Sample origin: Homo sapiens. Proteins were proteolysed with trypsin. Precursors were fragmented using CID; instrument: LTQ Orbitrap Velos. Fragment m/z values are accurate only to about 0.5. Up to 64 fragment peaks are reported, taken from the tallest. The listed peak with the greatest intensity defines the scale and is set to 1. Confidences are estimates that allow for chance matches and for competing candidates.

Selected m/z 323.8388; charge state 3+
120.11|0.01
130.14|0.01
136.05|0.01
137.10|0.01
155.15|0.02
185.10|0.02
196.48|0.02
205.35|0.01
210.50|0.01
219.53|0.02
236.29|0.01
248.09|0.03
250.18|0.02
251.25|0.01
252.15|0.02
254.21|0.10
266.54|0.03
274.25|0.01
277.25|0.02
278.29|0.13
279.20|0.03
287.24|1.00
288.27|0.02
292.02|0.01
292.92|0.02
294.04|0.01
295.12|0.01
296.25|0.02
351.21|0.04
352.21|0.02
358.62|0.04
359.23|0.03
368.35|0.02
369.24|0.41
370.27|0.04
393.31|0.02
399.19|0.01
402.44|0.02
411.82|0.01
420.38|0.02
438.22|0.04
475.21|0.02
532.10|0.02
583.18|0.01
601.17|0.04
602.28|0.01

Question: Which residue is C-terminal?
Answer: Residue: lysine (K).

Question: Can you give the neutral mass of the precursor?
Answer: 968.495 Da, the result of (m/z minus 1.00728) times 3.

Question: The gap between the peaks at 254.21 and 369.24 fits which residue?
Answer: Gap 115.03: aspartate (D), residue mass 115.03.

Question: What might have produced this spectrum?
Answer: K(+8)DWYDVK(+8)
Assignment confidence: 0.99
Alternatives: none

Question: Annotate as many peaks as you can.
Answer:
254.21: y2
369.24: y3
185.10: y3++
438.22: b3
601.17: b4
358.62: b5++
370.27: y3 iso1
602.28: b4 iso1

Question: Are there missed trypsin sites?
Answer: None.